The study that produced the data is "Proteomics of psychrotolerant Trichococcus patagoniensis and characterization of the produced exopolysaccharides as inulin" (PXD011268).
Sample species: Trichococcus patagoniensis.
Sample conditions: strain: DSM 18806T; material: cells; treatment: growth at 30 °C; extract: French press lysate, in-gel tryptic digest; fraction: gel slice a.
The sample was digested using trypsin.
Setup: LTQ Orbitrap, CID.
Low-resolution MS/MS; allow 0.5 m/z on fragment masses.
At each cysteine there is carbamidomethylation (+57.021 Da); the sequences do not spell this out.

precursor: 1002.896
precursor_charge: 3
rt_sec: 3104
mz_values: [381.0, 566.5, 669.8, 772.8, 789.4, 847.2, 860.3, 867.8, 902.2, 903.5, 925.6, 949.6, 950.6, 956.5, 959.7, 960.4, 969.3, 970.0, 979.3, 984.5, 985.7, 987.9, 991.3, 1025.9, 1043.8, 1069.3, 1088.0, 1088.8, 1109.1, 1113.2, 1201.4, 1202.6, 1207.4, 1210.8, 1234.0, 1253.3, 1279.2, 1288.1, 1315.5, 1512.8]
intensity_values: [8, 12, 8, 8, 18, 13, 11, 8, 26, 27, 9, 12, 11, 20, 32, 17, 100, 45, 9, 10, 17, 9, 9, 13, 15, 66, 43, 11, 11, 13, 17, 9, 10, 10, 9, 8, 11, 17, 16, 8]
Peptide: GSKVEPSASLIPVNDPTLLWINSGVATLK - fairly confident, 90%
Modified residues: none; Share of listed intensity explained: 54%; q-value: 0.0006
Matched peaks: 969.3 [y18^2+] | 1069.3 [b11] | 959.7 [b19^2+] | 903.5 [b18^2+] | 902.2 [y9] | 956.5 [b10] | 789.4 [y8] | 1288.1 [b25^2+] | 1201.4 [y11] | 1043.8 [b20-H2O^2+] | 847.2 [b17^2+] | 1025.9 [y19^2+] | 1279.2 [b25-H2O^2+] | 1202.6 [y11 isotope] | 1512.8 [y14]